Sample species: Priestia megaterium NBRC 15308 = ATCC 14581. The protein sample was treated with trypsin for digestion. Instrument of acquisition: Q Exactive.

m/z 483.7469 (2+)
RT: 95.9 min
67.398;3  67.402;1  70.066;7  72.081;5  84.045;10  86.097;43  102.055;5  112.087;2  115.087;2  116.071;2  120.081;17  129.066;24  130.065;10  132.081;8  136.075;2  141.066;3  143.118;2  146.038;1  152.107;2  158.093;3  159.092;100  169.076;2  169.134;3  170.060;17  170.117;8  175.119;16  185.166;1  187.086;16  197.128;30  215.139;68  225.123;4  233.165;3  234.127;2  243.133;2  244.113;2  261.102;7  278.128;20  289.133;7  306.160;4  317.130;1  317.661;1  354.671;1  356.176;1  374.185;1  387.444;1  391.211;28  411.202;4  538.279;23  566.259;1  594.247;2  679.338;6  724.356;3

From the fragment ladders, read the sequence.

The precursor's neutral mass is 965.479 Da, given m/z 483.7469 and charge 2+.

y series, C-terminal residue first, counted from water plus a proton (19.018):
y1 175.119: +156.101 = R
y2 278.128: +103.009 = C
y3 391.211: +113.083 = L/I
y4 538.279: +147.068 = F
y5 724.356: +186.077 = W
End of the y ladder to MH+: 242.13 = tentatively E + L/I, or K + N, order unknown

These singly charged ions give only part of the sequence: [242.13 Da]WFLCR. L stands for leucine or isoleucine, which have the same mass.

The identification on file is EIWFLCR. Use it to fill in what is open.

EI weighs 242.127, for the gap of 242.13.
The peptide's calculated mass is 965.479 Da.

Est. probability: 99%
Peak labels: 159.092 = imm W | 215.139 = a2 | 86.097 = imm L/I | 391.211 = y3 | 538.279 = y4 | 278.128 = y2 | 120.081 = imm F | 175.119 = y1 | 84.045 = imm E-H2O | 261.102 = y2-NH3 | 102.055 = a1 | 225.123 = b2-H2O | 411.202 = b3-H2O | 724.356 = y5 | 158.093 = y1-NH3 | 243.133 = b2 | 112.087 = imm R-NH3 | 374.185 = y3-NH3